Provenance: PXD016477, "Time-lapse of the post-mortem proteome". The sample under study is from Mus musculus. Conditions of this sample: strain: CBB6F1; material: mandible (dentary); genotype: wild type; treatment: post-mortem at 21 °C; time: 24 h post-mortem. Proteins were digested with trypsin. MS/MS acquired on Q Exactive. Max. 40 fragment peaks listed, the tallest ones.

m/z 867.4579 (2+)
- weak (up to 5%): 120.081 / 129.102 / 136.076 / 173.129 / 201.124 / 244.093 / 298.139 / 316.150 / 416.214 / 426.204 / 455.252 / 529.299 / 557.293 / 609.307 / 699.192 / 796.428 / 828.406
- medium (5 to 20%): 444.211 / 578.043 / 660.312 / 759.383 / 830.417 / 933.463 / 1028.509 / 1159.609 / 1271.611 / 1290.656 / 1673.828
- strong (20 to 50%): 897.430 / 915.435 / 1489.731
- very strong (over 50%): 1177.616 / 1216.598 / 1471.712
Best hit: LSDAGLPSRGFDVSSIL
Certainty: probable
Next best: none in contention
Formula: C76H124N20O26 | Calculated monoisotopic mass: 1732.8996 Da | Precursor error: +1.0 ppm | Intensity explained: 72% | Observed mass: 1732.901 Da | Stretches of unproven order: L1-S2, A4-G5, P7-D12, V13-S15
Assigned peaks:
immonium F 120.081
a2 173.129
b2 201.124
internal DAG 244.093
b3-18 298.139
b3 316.150
a5 416.214
b5-18 426.204
b5 444.211
a6 529.299
b6 557.293
internal PSRGFD 660.312
y11-18 1159.609
y11 1177.616
b12 1216.598
b15-18 1471.712
b15 1489.731